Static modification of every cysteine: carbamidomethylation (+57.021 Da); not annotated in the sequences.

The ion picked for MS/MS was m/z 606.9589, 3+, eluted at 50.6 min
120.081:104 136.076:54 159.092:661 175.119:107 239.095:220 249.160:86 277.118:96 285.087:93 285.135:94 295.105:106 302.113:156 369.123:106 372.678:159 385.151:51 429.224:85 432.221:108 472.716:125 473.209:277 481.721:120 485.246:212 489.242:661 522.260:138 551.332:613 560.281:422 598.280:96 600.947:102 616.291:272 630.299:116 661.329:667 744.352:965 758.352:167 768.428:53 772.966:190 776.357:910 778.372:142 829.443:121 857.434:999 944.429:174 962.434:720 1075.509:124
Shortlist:
1) HFVTMQIWDTAGQER, confident
Mods: none; Molecular formula: C80H119N23O24S; Calculated monoisotopic mass: 1817.8519 Da; Bonds covered: 12 of 14; Source protein: Ras-related protein Rab-9A (RAB9A, P51151); Protein positions: 54-68; Organism: Homo sapiens; Neutral mass: 1817.855 Da
Assignments:
120.081 104 F immonium
136.076 54 unassigned
159.092 661 W immonium
175.119 107 y1
239.095 220 unassigned
249.160 86 unassigned
277.118 96 unassigned
285.087 93 unassigned
285.135 94 b2
295.105 106 unassigned
302.113 156 int(WD)
369.123 106 unassigned
372.678 159 b6++
385.151 51 unassigned
429.224 85 b7++
432.221 108 y3
472.716 125 y8-H2O++
473.209 277 y8-NH3++
481.721 120 y8++
485.246 212 b4
489.242 661 y4
522.260 138 b8++
551.332 613 unassigned
560.281 422 y5
598.280 96 b5-H2O
600.947 102 unassigned
616.291 272 b5
630.299 116 b10++
661.329 667 y6
744.352 965 b6
758.352 167 b13++
768.428 53 unassigned
772.966 190 unassigned
776.357 910 y7
778.372 142 unassigned
829.443 121 a7
857.434 999 b7
944.429 174 y8-H2O
962.434 720 y8
1075.509 124 y9

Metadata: Species of origin: Homo sapiens. These are HCD spectra.